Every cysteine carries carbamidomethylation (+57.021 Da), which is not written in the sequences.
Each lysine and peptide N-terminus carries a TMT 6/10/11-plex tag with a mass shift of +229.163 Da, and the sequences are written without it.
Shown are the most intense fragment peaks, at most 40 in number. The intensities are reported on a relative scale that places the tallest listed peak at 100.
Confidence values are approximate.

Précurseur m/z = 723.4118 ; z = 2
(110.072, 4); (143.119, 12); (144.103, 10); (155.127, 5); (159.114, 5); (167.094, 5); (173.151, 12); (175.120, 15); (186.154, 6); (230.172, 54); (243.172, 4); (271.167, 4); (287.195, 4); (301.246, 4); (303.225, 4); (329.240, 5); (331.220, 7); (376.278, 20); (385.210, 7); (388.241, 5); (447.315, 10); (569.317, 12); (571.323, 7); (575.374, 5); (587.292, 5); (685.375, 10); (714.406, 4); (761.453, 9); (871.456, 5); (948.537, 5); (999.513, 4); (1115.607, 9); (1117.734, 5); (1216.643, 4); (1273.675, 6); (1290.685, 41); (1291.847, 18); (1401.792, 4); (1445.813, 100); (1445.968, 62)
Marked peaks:
| m/z | ion |
|---|---|
| 376.278 | y1 |
| 447.315 | y2 |
| 575.374 | y3 |
| 761.453 | y4 |
| 1115.607 | y8 |
| 331.220 | b1 |
| 388.241 | b2 |
| 685.375 | b5 |
| 871.456 | b6 |
| 999.513 | b7 |
| 303.225 | a1 |
| 714.406 | precursor-H2O^2 |
| 1445.813 | precursor |
| 230.172 | intact tag |
Top candidate: TGPAEWQAK (confident, 99%)
PTMs: only the fixed ones; Molecular formula: C60[13C]8H106N14[15N]2O18; Precursor error: +0.7 ppm; Intensity explained: 48%; Cleavages seen: 6 of 8; From protein: Fumarate hydratase class I (fumA, Q0K8Q6); Residues: 490-498; Protein's organism: Cupriavidus necator; Order not shown by the fragments: P3-E5

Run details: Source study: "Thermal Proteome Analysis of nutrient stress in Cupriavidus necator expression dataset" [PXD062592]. The sample was prepared from Cupriavidus necator H16. The sample: strain: H16; material: cells. Peptides were produced with trypsin as the protease. Acquisition was done on Q Exactive. Multiply charged fragments may be listed at their singly charged m/z, since the data were charge-deconvoluted.